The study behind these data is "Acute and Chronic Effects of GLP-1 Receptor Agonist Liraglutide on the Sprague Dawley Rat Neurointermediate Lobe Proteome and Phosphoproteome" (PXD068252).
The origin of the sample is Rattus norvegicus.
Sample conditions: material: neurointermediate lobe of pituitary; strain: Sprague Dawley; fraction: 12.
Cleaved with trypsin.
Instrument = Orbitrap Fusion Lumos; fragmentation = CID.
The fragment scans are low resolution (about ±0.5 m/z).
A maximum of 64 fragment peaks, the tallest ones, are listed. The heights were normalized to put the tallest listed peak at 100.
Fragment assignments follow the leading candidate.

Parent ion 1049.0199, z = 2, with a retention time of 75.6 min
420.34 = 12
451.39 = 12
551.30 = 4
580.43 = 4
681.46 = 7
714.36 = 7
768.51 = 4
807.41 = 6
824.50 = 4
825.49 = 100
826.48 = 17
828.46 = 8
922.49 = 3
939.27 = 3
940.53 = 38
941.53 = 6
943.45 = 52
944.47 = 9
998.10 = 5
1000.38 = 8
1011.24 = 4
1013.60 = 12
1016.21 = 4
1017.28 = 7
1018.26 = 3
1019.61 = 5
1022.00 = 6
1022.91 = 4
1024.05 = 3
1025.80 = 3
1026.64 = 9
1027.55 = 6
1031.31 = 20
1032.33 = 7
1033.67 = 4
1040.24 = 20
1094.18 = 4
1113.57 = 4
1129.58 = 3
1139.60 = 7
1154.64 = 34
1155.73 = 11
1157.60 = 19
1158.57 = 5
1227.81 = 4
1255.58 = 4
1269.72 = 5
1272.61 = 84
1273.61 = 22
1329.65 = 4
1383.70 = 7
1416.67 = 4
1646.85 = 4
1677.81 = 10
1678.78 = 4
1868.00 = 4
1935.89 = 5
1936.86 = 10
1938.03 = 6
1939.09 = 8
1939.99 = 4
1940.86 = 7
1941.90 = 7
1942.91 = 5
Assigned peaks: 451.39 [y1 +K(tmtpro)], 580.43 [y2 +E], 681.46 [y3 +T], 768.51 [y4 +S], 825.49 [y5 +G], 940.53 [y6 +N(deam)], 1154.64 [y8 +TL], 1269.72 [y9 +D], 1383.70 [y10 +N], 1677.81 [y12 +MY], 420.34 [b1 +(tmtpro)-D], 551.30 [b2 +M], 714.36 [b3 +Y], 828.46 [b4 +N], 943.45 [b5 +D], 1157.60 [b7 +TL], 1272.61 [b8 +N(deam)], 1329.65 [b9 +G], 1416.67 [b10 +S], 1646.85 [b12 +TE], 807.41 [y5-H2O], 922.49 [y6-H2O], 1139.60 [b7-H2O], 1255.58 [b8-NH3], 1129.58 [a7], 1040.24 [parent-H2O++], 826.48 [y5 iso1], 941.53 [y6 iso1], 944.47 [b5 iso1], 1155.73 [y8 iso1], 1158.57 [b7 iso1], 1273.61 [b8 iso1], 1678.78 [y12 iso1]
Sequences that fit:
- (tmtpro)-DMYNDTLN(deam)GSTEK(tmtpro) [firm]
Modifications: a TMTpro tag on the N-terminus, deamidation on N8 and a TMTpro tag on K13
Elemental formula: C76[13C]14H143N17[15N]4O33S
Calculated monoisotopic mass: 2096.0229 Da
Explained intensity: 74%
From protein: KH domain-containing RNA-binding protein QKI (Qki, Q91XU1)
Location: 55-67
Organism: Rattus norvegicus
Observed mass: 2096.025 Da
Residues the ladder does not order: T6-L7